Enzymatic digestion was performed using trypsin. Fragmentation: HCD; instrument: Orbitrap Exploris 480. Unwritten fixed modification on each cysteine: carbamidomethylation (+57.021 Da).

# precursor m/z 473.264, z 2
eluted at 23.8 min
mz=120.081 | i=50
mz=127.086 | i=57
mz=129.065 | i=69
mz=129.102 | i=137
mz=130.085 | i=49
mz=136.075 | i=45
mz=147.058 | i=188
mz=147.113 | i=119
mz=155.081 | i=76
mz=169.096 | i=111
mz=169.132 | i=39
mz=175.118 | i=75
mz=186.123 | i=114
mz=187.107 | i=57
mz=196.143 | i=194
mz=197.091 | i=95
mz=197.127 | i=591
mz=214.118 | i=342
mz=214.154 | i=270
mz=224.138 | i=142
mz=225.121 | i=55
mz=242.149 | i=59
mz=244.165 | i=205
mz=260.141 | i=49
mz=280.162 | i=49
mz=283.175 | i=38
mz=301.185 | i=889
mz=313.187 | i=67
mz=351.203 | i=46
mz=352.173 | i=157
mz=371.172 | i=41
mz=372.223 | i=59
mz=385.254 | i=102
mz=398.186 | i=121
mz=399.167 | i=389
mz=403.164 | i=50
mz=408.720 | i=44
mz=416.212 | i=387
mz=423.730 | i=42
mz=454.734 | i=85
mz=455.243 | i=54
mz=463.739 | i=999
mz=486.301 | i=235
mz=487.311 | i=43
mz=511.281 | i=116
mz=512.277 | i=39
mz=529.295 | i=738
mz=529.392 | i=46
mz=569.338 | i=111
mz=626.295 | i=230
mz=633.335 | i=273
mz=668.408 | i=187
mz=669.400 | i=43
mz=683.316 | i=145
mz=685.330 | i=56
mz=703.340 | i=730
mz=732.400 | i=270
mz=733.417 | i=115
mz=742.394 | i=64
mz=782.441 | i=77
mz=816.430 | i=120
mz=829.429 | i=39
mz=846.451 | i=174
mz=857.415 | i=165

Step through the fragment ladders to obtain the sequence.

The precursor is at m/z 473.264, its charge is 2+, and its neutral mass is 944.513 Da.

y series | from C-terminus | start H2O + H+ (19.018):
y1 175.118: +156.100 = R
y3 385.254: +210.136 = a gap that could be L/I + P
y4 486.301: +101.047 = T
y5 633.335: +147.034 = M(+15.99)
y6 732.400: +99.065 = V
y7 846.451: +114.051 = N
From the last y ion to the whole peptide (MH+): 99.07 = V

The b series goes from the N-terminus, and its starting value is a proton (1.007):
b2 214.118: +213.111 = a gap that could be G + R, or N + V
b3 313.187: +99.069 = V

That gives VNVM[Oxidation]T[gap 210.136]R; these steps do not settle the rest.

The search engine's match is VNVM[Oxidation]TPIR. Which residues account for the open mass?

210.136 = PI (calculated 210.137)
The whole peptide comes to 944.511 Da, against 944.513 measured.

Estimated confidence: confident
Peak labels:
175.118	y1
186.123	a2
197.091	b2-NH3
214.118	b2
313.187	b3
385.254	y3
423.730	y7++
486.301	y4
569.338	y5-CH4SO
633.335	y5
668.408	y6-CH4SO
732.400	y6
829.429	y7-NH3
846.451	y7